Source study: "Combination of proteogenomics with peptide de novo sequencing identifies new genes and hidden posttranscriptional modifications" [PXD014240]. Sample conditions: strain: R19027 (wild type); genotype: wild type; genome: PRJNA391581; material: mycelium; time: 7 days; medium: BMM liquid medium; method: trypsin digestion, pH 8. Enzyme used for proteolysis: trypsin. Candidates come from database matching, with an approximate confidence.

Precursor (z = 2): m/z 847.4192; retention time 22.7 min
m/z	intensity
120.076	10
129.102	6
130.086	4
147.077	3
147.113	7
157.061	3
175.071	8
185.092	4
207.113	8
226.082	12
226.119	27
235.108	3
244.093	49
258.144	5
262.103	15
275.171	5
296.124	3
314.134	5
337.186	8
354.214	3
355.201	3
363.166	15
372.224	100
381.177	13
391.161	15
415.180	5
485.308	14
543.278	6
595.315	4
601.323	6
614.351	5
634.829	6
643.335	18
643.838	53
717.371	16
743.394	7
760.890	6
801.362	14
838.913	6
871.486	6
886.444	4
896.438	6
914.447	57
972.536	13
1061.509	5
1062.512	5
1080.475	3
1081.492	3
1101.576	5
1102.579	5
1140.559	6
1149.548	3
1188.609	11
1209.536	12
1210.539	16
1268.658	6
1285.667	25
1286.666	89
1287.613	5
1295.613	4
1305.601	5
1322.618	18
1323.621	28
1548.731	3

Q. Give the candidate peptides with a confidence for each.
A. SSSFPSETKEEIPQK (near certain)

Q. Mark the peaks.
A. 372.224 [y3] | 244.093 [b3-H2O] | 1323.621 [b12 isotope] | 226.119 [internal-PQ] | 1285.667 [y11] | 1322.618 [b12] | 643.335 [y11++] | 1210.539 [b11 isotope] | 262.103 [b3] | 391.161 [b4-H2O] | 485.308 [y4] | 972.536 [y8] | 1209.536 [b11] | 1188.609 [y10] | 207.113 [internal-SF-CO] | 175.071 [b2] | 743.394 [y6] | 147.113 [y1] | 129.102 [y1-H2O] | 543.278 [internal-PSETK] | 871.486 [y7] | 614.351 [y5] | 275.171 [y2] | 415.180 [internal-PSET] | 258.144 [y2-NH3] | 1102.579 [y9 isotope] | 314.134 [internal-PSE] | 1101.576 [y9] | 185.092 [internal-PS] | 130.086 [y1-NH3] | 355.201 [y3-NH3] | 354.214 [y3-H2O] | 147.077 [a2] | 157.061 [b2-H2O] | 235.108 [internal-SF] | 1080.475 [b10] | 296.124 [internal-PSE-H2O]

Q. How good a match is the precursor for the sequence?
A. The computed m/z is 847.4176; the error is therefore +1.9 ppm.

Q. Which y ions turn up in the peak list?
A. y1, y2, y3, y4, y5, y6, y7, y8, y9, y10 and y11.

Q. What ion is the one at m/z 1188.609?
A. The signal at m/z 1188.609 is annotated y10: the last 10 residues (SETKEEIPQK), charge 1+.

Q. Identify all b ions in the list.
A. b2, b3, b10, b11 and b12.